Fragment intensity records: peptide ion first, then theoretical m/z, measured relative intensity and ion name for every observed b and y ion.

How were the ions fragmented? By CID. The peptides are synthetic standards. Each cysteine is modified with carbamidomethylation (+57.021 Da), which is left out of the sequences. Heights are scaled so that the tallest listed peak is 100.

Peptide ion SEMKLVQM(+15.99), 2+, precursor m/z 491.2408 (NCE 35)
```
(894.442 0.2) [y7]
(816.428 53.1) [b7]
(765.400 100.0) [y6]
(688.370 68.7) [b6]
(634.359 27.9) [y5]
(589.301 12.6) [b5]
(506.264 11.1) [y4]
(476.217 7.6) [b4]
(447.725 1.6) [y7++]
(408.718 1.8) [b7++]
(393.180 11.6) [y3]
(383.204 6.3) [y6++]
(348.122 8.3) [b3]
(317.683 0.1) [y5++]
(295.154 2.9) [b5++]
(294.112 34.3) [y2]
(217.082 47.9) [b2]
(166.053 18.4) [y1]
```

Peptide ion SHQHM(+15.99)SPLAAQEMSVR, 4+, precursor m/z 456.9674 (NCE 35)
```
(1005.457 0.1) [b9]
(934.420 0.1) [b8]
(891.435 0.1) [y8]
(869.412 0.1) [y15++]
(825.872 0.1) [b15++]
(821.336 0.1) [b7]
(776.338 0.3) [b14++]
(749.361 1.6) [y6]
(732.822 3.6) [b13++]
(724.283 0.6) [b6]
(668.323 11.7) [y12++]
(667.301 46.5) [b12++]
(637.251 2.5) [b5]
(621.302 39.7) [y5]
(602.780 39.5) [b11++]
(594.806 1.0) [y11++]
(538.751 100.0) [b10++]
(534.257 0.8) [y14+++]
(517.894 4.3) [b14+++]
(503.232 61.0) [b9++]
(502.763 0.6) [y9++]
(492.260 34.0) [y4]
(490.216 1.5) [b4]
(488.883 6.9) [b13+++]
(467.714 6.7) [b8++]
(446.221 17.5) [y8++]
(445.203 47.4) [b12+++]
(411.172 3.4) [b7++]
(410.703 2.3) [y7++]
(402.189 30.6) [b11+++]
(375.184 5.8) [y6++]
(361.219 39.6) [y3]
(359.503 21.7) [b10+++]
(353.157 1.5) [b3]
(335.824 1.7) [b9+++]
(319.129 1.2) [b5++]
(312.145 1.4) [b8+++]
(311.155 3.5) [y5++]
(274.450 4.1) [b7+++]
(274.187 4.1) [y2]
(246.634 4.5) [y4++]
(245.611 0.7) [b4++]
(242.099 0.7) [b6+++]
(225.098 0.7) [b2]
(213.089 0.7) [b5+++]
(181.113 0.4) [y3++]
(177.082 0.3) [b3++]
(175.119 4.8) [y1]
(164.077 0.1) [b4+++]
```

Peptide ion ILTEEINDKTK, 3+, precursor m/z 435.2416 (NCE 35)
```
(928.462 0.1) [b8]
(847.452 0.5) [y7]
(813.435 0.1) [b7]
(718.409 0.2) [y6]
(699.392 0.3) [b6]
(605.325 1.1) [y5]
(595.817 18.9) [y10++]
(586.308 3.1) [b5]
(579.306 1.8) [b10++]
(539.275 100.0) [y9++]
(491.282 0.4) [y4]
(488.751 2.6) [y8++]
(457.266 0.2) [b4]
(424.230 3.4) [y7++]
(376.255 1.0) [y3]
(359.708 3.5) [y6++]
(328.223 1.3) [b3]
(303.166 0.6) [y5++]
(248.160 0.4) [y2]
(246.145 0.1) [y4++]
(227.175 12.8) [b2]
(188.631 0.5) [y3++]
(147.113 0.4) [y1]
```

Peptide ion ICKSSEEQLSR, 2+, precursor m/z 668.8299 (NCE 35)
```
(1223.568 0.6) [y10]
(1162.541 2.6) [b10]
(1075.509 4.9) [b9]
(1063.538 48.9) [y9]
(962.425 2.9) [b8]
(935.443 100.0) [y8]
(848.411 35.1) [y7]
(834.366 4.9) [b7]
(761.379 9.9) [y6]
(705.324 7.8) [b6]
(632.336 17.7) [y5]
(612.288 72.2) [y10++]
(576.281 2.9) [b5]
(538.258 0.7) [b9++]
(532.273 65.2) [y9++]
(503.294 11.5) [y4]
(489.249 9.8) [b4]
(481.716 0.2) [b8++]
(468.225 0.4) [y8++]
(424.709 0.2) [y7++]
(417.687 0.1) [b7++]
(402.217 7.1) [b3]
(381.193 0.2) [y6++]
(375.235 4.3) [y3]
(353.165 0.2) [b6++]
(316.672 0.2) [y5++]
(288.644 0.1) [b5++]
(274.122 22.7) [b2]
(262.151 5.0) [y2]
```

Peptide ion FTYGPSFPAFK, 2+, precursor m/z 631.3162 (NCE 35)
```
(1115.520 7.4) [b10]
(1114.557 3.2) [y10]
(1013.509 89.0) [y9]
(968.451 2.7) [b9]
(897.414 1.0) [b8]
(850.446 84.3) [y8]
(800.361 10.0) [b7]
(793.424 93.8) [y7]
(696.372 3.7) [y6]
(653.293 1.9) [b6]
(609.340 9.4) [y5]
(566.261 0.5) [b5]
(557.782 10.2) [y10++]
(507.258 100.0) [y9++]
(469.208 26.6) [b4]
(462.271 31.3) [y4]
(425.727 2.0) [y8++]
(412.187 2.8) [b3]
(397.216 34.8) [y7++]
(365.218 1.4) [y3]
(305.173 0.3) [y5++]
(294.181 2.7) [y2]
(249.123 18.2) [b2]
```

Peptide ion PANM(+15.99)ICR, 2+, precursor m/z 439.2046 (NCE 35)
```
(780.349 7.2) [y6]
(709.312 23.2) [y5]
(703.290 3.9) [b6]
(595.269 5.3) [y4]
(543.260 9.9) [b5]
(448.234 6.7) [y3]
(430.175 100.0) [b4]
(390.678 6.2) [y6++]
(355.160 3.2) [y5++]
(335.150 11.7) [y2]
(298.138 0.8) [y4++]
(283.140 4.8) [b3]
(175.119 10.1) [y1]
(169.097 5.7) [b2]
```

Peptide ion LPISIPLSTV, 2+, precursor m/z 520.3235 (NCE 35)
```
(926.556 0.4) [y9]
(922.561 100.0) [b9]
(829.503 2.0) [y8]
(821.513 64.7) [b8]
(734.481 70.6) [b7]
(716.419 15.5) [y7]
(629.387 4.0) [y6]
(621.397 2.4) [b6]
(524.344 16.4) [b5]
(516.303 4.3) [y5]
(419.250 21.7) [y4]
(411.260 67.9) [b4]
(324.228 22.6) [b3]
(306.166 82.5) [y3]
(219.134 29.0) [y2]
(211.144 55.2) [b2]
```

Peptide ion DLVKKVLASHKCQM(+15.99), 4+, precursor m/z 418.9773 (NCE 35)
```
(1091.657 0.1) [b10]
(1089.518 0.1) [y9]
(990.450 0.4) [y8]
(954.598 0.1) [b9]
(877.365 1.2) [y7]
(867.566 0.1) [b8]
(806.328 2.1) [y6]
(796.529 0.5) [b7]
(779.434 0.2) [y13++]
(754.424 0.1) [b13++]
(722.892 0.9) [y12++]
(719.296 2.6) [y5]
(690.395 0.9) [b12++]
(683.445 2.3) [b6]
(673.358 5.8) [y11++]
(610.380 39.0) [b11++]
(609.310 33.7) [y10++]
(584.377 20.1) [b5]
(582.237 14.5) [y4]
(546.332 11.4) [b10++]
(545.263 44.6) [y9++]
(519.958 8.2) [y13+++]
(503.285 12.2) [b13+++]
(495.728 75.0) [y8++]
(456.282 6.4) [b4]
(454.142 3.7) [y3]
(449.241 20.0) [y11+++]
(434.287 0.9) [b8++]
(406.542 7.2) [y10+++]
(403.668 100.0) [y6++]
(398.768 89.4) [b7++]
(364.557 38.0) [b10+++]
(294.112 1.8) [y2]
(293.127 1.3) [y7+++]
(292.692 1.3) [b5++]
(291.622 0.6) [y4++]
(269.448 0.3) [y6+++]
(266.181 0.6) [b7+++]
(240.437 0.9) [y5+++]
(229.118 24.9) [b2]
(228.644 11.9) [b4++]
(228.487 11.9) [b6+++]
(195.464 0.5) [b5+++]
(166.053 7.5) [y1]
```

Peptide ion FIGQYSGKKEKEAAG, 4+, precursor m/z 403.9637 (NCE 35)
```
(1266.684 0.1) [b11]
(881.452 0.1) [b8]
(733.886 0.1) [b13++]
(733.386 0.1) [y14++]
(732.389 0.1) [y7]
(696.335 0.6) [b6]
(676.844 1.4) [y13++]
(648.333 0.5) [y12++]
(609.303 0.4) [b5]
(604.294 1.2) [y6]
(584.304 15.2) [y11++]
(513.272 2.3) [b14+++]
(505.277 0.3) [b9++]
(502.772 6.9) [y10++]
(489.593 16.5) [b13+++]
(489.260 16.5) [y14+++]
(475.251 0.2) [y5]
(465.914 0.2) [b12+++]
(459.256 4.1) [y9++]
(451.565 100.0) [y13+++]
(446.240 14.1) [b4]
(441.229 0.4) [b8++]
(432.558 0.5) [y12+++]
(430.745 0.2) [y8++]
(422.900 0.1) [b11+++]
(389.872 1.2) [y11+++]
(366.698 0.7) [y7++]
(347.156 0.1) [y4]
(337.187 0.2) [b9+++]
(335.517 0.7) [y10+++]
(318.181 0.2) [b3]
(306.507 0.1) [y9+++]
(302.650 0.1) [y6++]
(261.160 6.2) [b2]
(244.801 0.1) [y7+++]
(218.114 0.1) [y3]
(147.076 0.1) [y2]
```

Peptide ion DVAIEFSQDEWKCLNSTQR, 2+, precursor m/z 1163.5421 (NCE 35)
```
(1927.860 14.3) [y15]
(1922.859 1.4) [b16]
(1835.827 5.9) [b15]
(1798.818 20.8) [y14]
(1721.784 8.7) [b14]
(1651.749 38.1) [y13]
(1608.700 7.1) [b13]
(1564.717 15.4) [y12]
(1448.669 1.8) [b12]
(1436.659 33.0) [y11]
(1321.632 62.5) [y10]
(1320.574 11.8) [b11]
(1192.589 53.0) [y9]
(1134.495 10.6) [b10]
(1076.486 0.9) [b18++]
(1012.457 4.3) [b17++]
(1006.510 59.7) [y8]
(1005.452 8.1) [b9]
(964.434 28.1) [y15++]
(961.933 0.2) [b16++]
(918.417 0.3) [b15++]
(899.912 46.8) [y14++]
(878.415 100.0) [y7]
(861.396 8.6) [b14++]
(826.378 13.5) [y13++]
(804.854 0.8) [b13++]
(782.862 1.0) [y12++]
(762.367 5.2) [b7]
(718.833 25.7) [y11++]
(718.384 25.7) [y6]
(675.335 7.8) [b6]
(661.320 1.1) [y10++]
(605.300 19.4) [y5]
(528.266 6.8) [b5]
(491.257 11.4) [y4]
(404.225 2.6) [y3]
(399.224 2.5) [b4]
```

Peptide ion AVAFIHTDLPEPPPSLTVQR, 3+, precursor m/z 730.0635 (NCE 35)
```
(1333.747 0.1) [y12]
(1291.668 0.8) [b12]
(1220.663 0.2) [y11]
(1194.615 42.7) [b11]
(1123.611 1.0) [y10]
(1065.573 0.4) [b10]
(1009.539 4.3) [y18++]
(1007.536 0.7) [b19++]
(994.568 13.8) [y9]
(974.020 1.6) [y17++]
(968.520 16.7) [b9]
(943.507 0.6) [b18++]
(900.486 2.2) [y16++]
(897.515 8.5) [y8]
(893.972 0.6) [b17++]
(855.436 0.9) [b8]
(843.448 1.9) [b16++]
(800.462 8.5) [y7]
(786.906 0.5) [b15++]
(775.415 0.4) [y14++]
(743.390 0.1) [b14++]
(740.409 0.1) [b7]
(703.410 1.2) [y6]
(694.864 3.1) [b13++]
(667.377 1.0) [y12++]
(646.338 2.3) [b12++]
(639.361 0.6) [b6]
(616.378 1.2) [y5]
(610.835 16.0) [y11++]
(597.811 5.3) [b11++]
(562.309 0.4) [y10++]
(533.290 2.6) [b10++]
(503.294 1.7) [y4]
(502.302 0.6) [b5]
(497.788 100.0) [y9++]
(484.764 0.3) [b9++]
(449.261 14.8) [y8++]
(428.222 0.1) [b8++]
(402.246 0.3) [y3]
(400.735 4.2) [y7++]
(389.218 0.5) [b4]
(320.184 0.1) [b6++]
(303.178 0.5) [y2]
(252.150 0.1) [y4++]
(242.150 0.2) [b3]
```

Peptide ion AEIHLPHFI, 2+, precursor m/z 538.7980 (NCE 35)
```
(945.494 7.0) [b8]
(876.509 8.9) [y7]
(798.426 47.7) [b7]
(763.425 21.7) [y6]
(661.367 2.8) [b6]
(626.366 36.7) [y5]
(564.314 48.0) [b5]
(513.282 57.5) [y4]
(503.279 14.3) [y8++]
(473.251 100.0) [b8++]
(451.230 30.3) [b4]
(438.758 63.4) [y7++]
(416.229 14.9) [y3]
(399.716 45.3) [b7++]
(382.216 41.7) [y6++]
(331.187 1.1) [b6++]
(314.171 1.3) [b3]
(313.687 1.3) [y5++]
(279.170 33.8) [y2]
(257.145 4.9) [y4++]
(226.119 0.6) [b4++]
(201.087 10.6) [b2]
```